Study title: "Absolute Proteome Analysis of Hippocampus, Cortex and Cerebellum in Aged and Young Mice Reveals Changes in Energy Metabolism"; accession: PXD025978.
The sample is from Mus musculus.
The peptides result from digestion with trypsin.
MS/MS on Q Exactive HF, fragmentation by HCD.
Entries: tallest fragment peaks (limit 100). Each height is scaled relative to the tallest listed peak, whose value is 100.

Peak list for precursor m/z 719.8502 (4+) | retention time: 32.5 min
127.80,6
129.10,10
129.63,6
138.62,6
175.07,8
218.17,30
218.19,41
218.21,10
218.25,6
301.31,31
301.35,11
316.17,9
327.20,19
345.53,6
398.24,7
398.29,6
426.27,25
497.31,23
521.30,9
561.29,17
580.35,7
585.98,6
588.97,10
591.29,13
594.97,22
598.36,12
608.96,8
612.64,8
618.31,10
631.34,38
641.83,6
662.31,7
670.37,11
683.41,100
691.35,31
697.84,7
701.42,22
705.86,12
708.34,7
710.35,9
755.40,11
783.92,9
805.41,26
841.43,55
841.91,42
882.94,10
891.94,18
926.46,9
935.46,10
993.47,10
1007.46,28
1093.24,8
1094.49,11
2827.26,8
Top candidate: RPTPAFHSSRTSLAGDTSN(deam)SSSPASTGAK
P(correct): 85%
PTMs: deamidation on N19
Elemental formula: C118H190N38O46
Calculated monoisotopic mass: 2875.3696 Da
Precursor error: +0.7 ppm
Intensity explained: 34%
Bonds covered: 9 of 28
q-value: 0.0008
Precursor neutral mass: 2875.372 Da
Order taken from the database: R1-F6, H7-A14, P23-K29
Peak labels:
631.34 → y7
316.17 → y7^2
805.41 → y9 +SS
1007.46 → y11 +N(deam)S
1094.49 → y12 +S
670.37 → b6
755.40 → b14^2
783.92 → b15^2 +G
841.43 → b16^2 +D
561.29 → b16^3
891.94 → b17^2 +T
594.97 → b17^3
935.46 → b18^2 +S
662.31 → b19^3 +N(deam)
129.10 → y1-H2O
882.94 → b17-H2O^2
926.46 → b18-H2O^2